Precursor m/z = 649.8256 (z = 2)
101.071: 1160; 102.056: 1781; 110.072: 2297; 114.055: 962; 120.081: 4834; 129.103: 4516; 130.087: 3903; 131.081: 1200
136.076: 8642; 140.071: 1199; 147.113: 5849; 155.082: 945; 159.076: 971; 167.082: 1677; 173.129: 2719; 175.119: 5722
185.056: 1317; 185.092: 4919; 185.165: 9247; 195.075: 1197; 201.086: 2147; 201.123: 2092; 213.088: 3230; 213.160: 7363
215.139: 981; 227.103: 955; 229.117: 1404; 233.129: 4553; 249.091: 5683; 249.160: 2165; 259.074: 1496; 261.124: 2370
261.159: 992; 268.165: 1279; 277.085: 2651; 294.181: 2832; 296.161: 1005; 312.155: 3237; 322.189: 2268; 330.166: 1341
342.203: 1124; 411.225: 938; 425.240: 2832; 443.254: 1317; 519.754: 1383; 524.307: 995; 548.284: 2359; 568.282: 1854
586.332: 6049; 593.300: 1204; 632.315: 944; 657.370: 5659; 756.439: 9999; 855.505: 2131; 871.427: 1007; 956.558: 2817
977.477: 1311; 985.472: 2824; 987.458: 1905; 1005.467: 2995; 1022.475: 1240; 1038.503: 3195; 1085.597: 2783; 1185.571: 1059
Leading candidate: (ac)-ASLNYREEFK, firm, 99%
Mods: acetylation on the N-terminus
Elemental formula: C58H87N15O19
Calculated monoisotopic mass: 1297.6303 Da
Error: +4.9 ppm
Species: Caenorhabditis elegans
Order taken from the database: Y5-E8
Ion assignments:
102.056: imm. E
114.055: b1
120.081: imm. F
129.103: y1-H2O
130.087: y1-NH3
136.076: imm. Y
147.113: y1
201.086: b2
294.181: y2
296.161: b3-H2O
593.300: y9²⁺
871.427: y6
985.472: y7
987.458: b8-H2O
1005.467: b8
1185.571: y9
Probable second peptide in the scan: LVETVVAPVSGAR/2 at m/z 649.38, with y1 175.119, b2 213.160, b3 342.203, y6 586.332, y7 657.370, y8 756.439, y9 855.505, y10 956.558, y11 1085.597

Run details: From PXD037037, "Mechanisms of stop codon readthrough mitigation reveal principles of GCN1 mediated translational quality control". Species listed for the study: Caenorhabditis elegans and Homo sapiens. The proteins were cleaved with trypsin. Acquisition: HCD on Q Exactive HF.